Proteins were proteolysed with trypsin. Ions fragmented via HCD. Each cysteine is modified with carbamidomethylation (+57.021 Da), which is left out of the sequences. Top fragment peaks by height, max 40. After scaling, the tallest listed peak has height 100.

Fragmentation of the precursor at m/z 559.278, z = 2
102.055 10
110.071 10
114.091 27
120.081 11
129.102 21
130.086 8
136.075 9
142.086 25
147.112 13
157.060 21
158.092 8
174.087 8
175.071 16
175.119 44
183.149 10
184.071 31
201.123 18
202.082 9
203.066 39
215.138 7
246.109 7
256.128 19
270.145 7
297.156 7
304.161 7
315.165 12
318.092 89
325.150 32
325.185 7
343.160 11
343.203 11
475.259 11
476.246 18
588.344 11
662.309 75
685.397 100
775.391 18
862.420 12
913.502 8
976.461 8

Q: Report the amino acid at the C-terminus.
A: Arginine (R)

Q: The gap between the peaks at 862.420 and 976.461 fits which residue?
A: The distance between the peaks is 114.041, which fits the residue mass of asparagine (N), 114.043.

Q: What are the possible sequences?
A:
#1 [Acetyl]-VNSLGETAER: 99%

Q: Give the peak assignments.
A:
102.055  immonium E
114.091  a1
142.086  b1
158.092  y1-NH3
175.119  y1
256.128  b2
304.161  y2
315.165  a3
325.150  b3-H2O
343.160  b3
476.246  y4
662.309  y6
775.391  y7
862.420  y8
976.461  y9

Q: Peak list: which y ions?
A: y1, y2, y4, y6, y7, y8 and y9.

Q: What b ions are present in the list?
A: b1, b2 and b3.

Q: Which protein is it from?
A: Spectrin alpha chain, non-erythrocytic 1 (SPTAN1, Q13813), residues 1289 to 1298.

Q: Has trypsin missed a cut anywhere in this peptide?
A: No site was missed.